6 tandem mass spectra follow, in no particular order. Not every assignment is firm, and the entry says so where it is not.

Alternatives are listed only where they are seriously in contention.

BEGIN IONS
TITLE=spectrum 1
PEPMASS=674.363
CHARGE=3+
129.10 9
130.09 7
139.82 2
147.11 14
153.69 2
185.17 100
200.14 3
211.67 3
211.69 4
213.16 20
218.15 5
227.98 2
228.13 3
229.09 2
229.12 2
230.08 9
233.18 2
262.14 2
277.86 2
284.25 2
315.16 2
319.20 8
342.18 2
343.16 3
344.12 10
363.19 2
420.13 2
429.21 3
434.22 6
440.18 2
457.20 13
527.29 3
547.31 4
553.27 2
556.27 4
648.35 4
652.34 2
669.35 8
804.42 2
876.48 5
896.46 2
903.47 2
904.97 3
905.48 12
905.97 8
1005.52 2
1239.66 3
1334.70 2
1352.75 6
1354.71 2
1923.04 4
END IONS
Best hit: no reliable match

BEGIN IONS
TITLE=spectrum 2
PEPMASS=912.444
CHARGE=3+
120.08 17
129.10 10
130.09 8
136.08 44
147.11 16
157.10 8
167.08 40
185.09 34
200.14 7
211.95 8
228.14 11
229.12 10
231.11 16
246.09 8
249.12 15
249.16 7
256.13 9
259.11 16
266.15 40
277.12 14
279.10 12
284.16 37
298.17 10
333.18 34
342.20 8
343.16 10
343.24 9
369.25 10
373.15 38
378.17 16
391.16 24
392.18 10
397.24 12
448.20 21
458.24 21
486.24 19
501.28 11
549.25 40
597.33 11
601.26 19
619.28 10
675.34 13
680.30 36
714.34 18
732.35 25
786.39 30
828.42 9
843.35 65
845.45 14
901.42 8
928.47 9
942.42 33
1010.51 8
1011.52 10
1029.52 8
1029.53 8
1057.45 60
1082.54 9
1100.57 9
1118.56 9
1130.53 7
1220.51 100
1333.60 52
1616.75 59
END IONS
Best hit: EFNIDLITTAPSVIYDVYMTDGEK selected as M+1 (prob. 99%)
Fragment annotation: y1 = 147.11; y3 = 333.18; y4 = 448.20; y5 = 549.25; y6 = 680.30; y7 = 843.35; y8 = 942.42; y9 = 1057.45; y10 = 1220.51; y11 = 1333.60; y14 = 1616.75; b2 = 277.12; b3 = 391.16; b5 = 619.28; b6 = 732.35; y1-H2O = 129.10; y1-NH3 = 130.09; b2-H2O = 259.11; b3-H2O = 373.15; b4-H2O = 486.24; b5-H2O = 601.26; b6-H2O = 714.34; b9-H2O = 1029.53; b10-H2O = 1100.57; a2 = 249.12; PS-CO internal = 157.10; PS-H2O internal = 167.08; PS internal = 185.09; NI-CO internal = 200.14; NI internal = 228.14; ID internal = 229.12; APS internal = 256.13; PSV-H2O internal = 266.15; YD internal = 279.10; PSV internal = 284.16; IDL internal = 342.20; NID internal = 343.16; YDV internal = 378.17; IYD internal = 392.18; PSVI internal = 397.24; PSVIYD internal = 675.34; Imm-F = 120.08; Imm-Y = 136.08

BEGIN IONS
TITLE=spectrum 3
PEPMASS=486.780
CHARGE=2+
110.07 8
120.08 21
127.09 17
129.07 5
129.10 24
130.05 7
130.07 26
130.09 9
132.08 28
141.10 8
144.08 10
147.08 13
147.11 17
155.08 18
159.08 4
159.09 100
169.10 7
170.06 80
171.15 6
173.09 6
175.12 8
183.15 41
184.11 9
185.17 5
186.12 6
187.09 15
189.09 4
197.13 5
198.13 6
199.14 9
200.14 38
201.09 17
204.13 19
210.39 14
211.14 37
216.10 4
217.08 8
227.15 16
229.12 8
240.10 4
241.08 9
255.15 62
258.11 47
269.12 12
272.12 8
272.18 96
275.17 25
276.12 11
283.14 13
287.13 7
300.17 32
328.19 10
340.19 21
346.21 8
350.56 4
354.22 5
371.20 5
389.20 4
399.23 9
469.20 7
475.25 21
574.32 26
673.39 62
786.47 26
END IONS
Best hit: none found

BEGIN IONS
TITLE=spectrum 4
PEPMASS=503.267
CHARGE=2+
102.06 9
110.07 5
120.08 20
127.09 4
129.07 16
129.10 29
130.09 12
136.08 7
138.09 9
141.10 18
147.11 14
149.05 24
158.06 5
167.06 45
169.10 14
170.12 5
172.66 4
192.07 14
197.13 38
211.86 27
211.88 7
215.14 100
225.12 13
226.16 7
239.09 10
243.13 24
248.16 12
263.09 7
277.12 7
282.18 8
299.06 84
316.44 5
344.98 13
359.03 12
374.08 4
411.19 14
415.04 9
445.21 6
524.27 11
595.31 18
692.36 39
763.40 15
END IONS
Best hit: EIAPALM[+31.9898]TK (prob. 90%)
Fragment annotation: y1 = 147.11; y2 = 248.16; y3 = 411.19; y4 = 524.27; y5 = 595.31; y6 = 692.36; y7 = 763.40; b2 = 243.13; y1-H2O = 129.10; y1-NH3 = 130.09; b2-H2O = 225.12; a1 = 102.06; a2 = 215.14; IAP internal = 282.18; PALM[+31.9898] internal = 445.21

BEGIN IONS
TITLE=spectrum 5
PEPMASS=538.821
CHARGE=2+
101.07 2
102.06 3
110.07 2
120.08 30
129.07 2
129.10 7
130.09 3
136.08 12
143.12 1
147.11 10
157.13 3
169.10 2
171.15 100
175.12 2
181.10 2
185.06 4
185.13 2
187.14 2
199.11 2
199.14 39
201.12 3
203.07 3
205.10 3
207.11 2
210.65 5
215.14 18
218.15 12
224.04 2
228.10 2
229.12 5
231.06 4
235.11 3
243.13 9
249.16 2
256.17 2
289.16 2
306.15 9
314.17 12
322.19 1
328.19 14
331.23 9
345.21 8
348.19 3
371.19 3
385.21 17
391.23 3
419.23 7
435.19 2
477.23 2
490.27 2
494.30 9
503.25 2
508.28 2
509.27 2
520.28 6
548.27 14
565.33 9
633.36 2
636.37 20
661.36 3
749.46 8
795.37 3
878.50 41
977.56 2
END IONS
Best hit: no peptide assigned

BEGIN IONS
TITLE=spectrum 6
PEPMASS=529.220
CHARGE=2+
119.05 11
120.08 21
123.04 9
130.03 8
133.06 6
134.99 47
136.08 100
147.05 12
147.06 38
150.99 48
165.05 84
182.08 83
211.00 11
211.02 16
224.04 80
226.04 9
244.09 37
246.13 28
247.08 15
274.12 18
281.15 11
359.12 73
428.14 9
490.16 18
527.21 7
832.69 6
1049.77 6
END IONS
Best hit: DQDMIC[+71.0371]VY (prob. 90%)
Fragment annotation: y1 = 182.08; y2 = 281.15; b2 = 244.09; b3 = 359.12; b4 = 490.16; Imm-Y = 136.08

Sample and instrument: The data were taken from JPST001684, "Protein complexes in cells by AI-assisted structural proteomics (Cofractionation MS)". The sample is from Bacillus subtilis subsp. subtilis str. 168. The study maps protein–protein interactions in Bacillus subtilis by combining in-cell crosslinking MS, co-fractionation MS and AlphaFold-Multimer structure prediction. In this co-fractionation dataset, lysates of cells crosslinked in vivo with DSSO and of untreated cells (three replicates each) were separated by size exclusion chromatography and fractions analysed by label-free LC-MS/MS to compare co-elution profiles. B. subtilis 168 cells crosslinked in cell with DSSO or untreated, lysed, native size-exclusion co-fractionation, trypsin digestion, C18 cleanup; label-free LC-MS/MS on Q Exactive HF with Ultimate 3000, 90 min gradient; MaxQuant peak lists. The enzyme used for digestion was trypsin.